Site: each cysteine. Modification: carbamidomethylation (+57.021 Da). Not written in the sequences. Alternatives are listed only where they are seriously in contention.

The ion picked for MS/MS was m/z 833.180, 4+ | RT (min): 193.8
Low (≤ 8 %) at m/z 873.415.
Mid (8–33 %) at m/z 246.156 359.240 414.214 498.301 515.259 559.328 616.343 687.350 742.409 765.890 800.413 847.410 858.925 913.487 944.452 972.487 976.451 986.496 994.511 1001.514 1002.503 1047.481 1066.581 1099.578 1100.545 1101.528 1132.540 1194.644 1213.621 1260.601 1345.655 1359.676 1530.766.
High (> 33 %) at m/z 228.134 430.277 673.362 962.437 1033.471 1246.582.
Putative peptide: VQWTAEEKQLITGLW(ox)GKVNVAECGGEALAR
P(correct): 45%
Lower-ranked matches: other 55%
Fragment ions: 228.134 (b2+), 673.362 (y7+), 1033.471 (y10+), 962.437 (y9+), 430.277 (y4+), 1246.582 (y12+), 616.343 (y6+), 1345.655 (y13+), 1213.621 (b10+), 1002.503 (y19++), 359.240 (y3+), 1100.545 (b9+), 246.156 (y2+), 1099.578 (b19++), 414.214 (b3+), 1132.540 (y11+), 765.890 (y15++), 515.259 (b4+), 559.328 (y5+), 972.487 (b8+), 1530.766 (y15+)

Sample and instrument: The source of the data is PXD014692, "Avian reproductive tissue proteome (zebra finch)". Organism of origin: Taeniopygia guttata. Protein digestion was performed with trypsin. The mass spectrometer used was Q Exactive, with HCD as the fragmentation method.